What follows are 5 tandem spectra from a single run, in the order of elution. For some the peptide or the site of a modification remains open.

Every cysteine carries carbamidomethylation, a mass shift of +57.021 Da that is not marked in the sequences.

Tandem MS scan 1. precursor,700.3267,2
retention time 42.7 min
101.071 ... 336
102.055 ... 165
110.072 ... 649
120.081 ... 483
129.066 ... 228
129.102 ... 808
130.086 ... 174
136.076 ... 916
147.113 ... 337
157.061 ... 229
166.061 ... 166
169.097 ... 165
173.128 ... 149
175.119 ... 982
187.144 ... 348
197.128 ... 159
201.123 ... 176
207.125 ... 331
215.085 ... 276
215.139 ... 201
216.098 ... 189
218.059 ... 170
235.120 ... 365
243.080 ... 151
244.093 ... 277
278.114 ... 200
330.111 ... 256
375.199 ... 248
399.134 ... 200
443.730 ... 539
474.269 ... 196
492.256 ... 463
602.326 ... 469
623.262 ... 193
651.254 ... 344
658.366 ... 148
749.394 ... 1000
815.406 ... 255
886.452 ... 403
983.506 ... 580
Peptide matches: unassigned
Observed mass: 1398.639 Da

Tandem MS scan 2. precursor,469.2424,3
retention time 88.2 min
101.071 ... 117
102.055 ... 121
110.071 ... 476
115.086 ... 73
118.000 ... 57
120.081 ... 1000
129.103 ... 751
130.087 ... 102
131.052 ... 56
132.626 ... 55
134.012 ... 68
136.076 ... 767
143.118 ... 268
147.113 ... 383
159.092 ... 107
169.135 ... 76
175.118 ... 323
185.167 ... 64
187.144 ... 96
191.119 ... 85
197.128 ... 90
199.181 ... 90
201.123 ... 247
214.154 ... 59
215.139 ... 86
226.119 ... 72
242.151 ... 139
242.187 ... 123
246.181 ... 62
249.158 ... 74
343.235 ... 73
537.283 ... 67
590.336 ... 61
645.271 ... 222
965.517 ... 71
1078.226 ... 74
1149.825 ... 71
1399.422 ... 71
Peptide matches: unidentified
Observed mass: 1404.705 Da

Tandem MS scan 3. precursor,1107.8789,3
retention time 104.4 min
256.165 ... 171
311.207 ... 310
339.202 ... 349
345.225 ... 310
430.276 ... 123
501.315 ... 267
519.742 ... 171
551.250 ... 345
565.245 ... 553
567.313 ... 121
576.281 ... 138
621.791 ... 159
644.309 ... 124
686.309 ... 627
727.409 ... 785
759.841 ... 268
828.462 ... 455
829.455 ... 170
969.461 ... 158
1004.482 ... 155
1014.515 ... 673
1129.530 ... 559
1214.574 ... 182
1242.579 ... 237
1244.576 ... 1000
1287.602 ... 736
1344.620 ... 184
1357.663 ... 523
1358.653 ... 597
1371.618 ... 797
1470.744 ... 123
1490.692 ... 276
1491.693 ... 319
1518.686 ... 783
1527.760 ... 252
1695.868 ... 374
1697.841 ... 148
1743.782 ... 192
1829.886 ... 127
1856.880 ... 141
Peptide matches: no reliable match
Observed mass: 3320.615 Da

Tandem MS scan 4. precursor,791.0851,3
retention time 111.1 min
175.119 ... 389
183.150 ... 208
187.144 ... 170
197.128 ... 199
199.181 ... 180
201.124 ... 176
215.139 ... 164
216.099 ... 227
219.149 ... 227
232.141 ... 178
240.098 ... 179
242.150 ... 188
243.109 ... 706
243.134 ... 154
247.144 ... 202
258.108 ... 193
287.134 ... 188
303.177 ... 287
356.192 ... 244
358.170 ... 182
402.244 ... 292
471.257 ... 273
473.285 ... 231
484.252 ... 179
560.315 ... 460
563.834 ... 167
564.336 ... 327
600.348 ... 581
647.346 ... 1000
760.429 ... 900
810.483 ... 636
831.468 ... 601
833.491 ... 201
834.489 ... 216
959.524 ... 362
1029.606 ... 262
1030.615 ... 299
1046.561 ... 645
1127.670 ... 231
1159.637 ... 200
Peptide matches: no peptide assigned
Observed mass: 2370.233 Da

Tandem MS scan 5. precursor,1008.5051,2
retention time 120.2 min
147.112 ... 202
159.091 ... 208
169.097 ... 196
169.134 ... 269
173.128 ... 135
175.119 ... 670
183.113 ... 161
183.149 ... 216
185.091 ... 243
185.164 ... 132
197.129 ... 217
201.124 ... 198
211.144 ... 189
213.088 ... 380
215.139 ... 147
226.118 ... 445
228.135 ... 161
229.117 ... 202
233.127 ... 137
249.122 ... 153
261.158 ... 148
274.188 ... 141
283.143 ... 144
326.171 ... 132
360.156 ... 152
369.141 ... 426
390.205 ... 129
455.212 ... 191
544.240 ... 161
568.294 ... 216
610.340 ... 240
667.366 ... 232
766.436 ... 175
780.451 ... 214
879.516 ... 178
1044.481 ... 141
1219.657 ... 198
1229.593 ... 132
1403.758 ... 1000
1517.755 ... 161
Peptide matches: none found
Observed mass: 2014.996 Da

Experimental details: The biological source of the sample is Homo sapiens. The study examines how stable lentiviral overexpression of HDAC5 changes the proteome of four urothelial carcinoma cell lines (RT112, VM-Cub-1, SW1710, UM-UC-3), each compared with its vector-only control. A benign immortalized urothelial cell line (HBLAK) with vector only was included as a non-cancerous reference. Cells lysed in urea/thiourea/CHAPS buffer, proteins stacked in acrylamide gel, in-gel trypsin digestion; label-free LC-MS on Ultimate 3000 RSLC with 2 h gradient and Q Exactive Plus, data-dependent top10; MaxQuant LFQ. Protease: trypsin. Note that fragmentation was by HCD.